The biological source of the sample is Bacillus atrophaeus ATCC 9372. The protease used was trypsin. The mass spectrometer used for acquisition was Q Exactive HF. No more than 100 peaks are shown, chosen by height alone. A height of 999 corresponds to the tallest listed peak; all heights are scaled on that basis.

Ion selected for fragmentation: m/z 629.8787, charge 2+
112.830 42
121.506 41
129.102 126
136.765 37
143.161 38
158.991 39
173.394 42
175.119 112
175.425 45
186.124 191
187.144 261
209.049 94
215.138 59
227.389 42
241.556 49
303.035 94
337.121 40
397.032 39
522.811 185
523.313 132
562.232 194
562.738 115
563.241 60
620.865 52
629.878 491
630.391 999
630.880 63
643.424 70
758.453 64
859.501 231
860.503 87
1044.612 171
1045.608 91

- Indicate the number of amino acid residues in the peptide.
  The peptide is 11 residues long.

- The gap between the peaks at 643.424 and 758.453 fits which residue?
  The spacing comes out at 115.029. That corresponds to aspartate (D), residue mass 115.027.

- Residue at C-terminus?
  Arginine (R)

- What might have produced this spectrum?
  TLGKTDLQVKR (confidence 99%)

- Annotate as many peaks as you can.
  175.12 is y1 | 186.12 is int GK | 187.14 is a2 | 215.14 is b2 | 522.81 is y9 2+ | 523.31 is y9 2+ iso1 | 620.87 is parent-H2O 2+ | 629.88 is parent 2+ | 643.42 is y5 | 758.45 is y6 | 859.50 is y7 | 860.50 is y7 iso1 | 1044.61 is y9 | 1045.61 is y9 iso1